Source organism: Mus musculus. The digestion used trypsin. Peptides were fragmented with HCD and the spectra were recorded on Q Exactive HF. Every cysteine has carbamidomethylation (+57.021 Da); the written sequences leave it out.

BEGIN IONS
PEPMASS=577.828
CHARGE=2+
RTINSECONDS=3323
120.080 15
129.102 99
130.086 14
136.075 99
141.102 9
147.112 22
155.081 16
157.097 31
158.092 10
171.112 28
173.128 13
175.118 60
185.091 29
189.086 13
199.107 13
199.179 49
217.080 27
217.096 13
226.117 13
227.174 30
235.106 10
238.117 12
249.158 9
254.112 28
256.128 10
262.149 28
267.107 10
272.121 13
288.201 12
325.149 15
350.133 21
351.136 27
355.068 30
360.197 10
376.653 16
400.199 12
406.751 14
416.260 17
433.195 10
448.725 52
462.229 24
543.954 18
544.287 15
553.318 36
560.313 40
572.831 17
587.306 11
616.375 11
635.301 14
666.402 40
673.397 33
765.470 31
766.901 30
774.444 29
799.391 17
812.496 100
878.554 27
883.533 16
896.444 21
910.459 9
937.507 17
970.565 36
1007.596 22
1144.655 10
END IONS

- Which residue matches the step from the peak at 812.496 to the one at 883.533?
  Subtraction gives 71.037, which matches the residue mass of alanine (A) (71.037).

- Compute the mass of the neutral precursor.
  Computed: 1153.641 Da. Method: (m/z − 1.00728) × 2.

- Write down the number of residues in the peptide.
  It has 11 residues.

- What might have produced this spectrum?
  SPSAPVNLTIR
Confidence: 99%

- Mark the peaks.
  157.097 -> a2, 158.092 -> y1-NH3, 175.118 -> y1, 185.091 -> b2, 238.117 -> int. PSA-H2O, 254.112 -> b3-H2O, 256.128 -> int. PSA, 272.121 -> b3, 288.201 -> y2, 325.149 -> b4-H2O, 406.751 -> y7²⁺, 616.375 -> y5, 812.496 -> y7, 883.533 -> y8, 970.565 -> y9

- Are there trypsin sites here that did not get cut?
  No missed sites.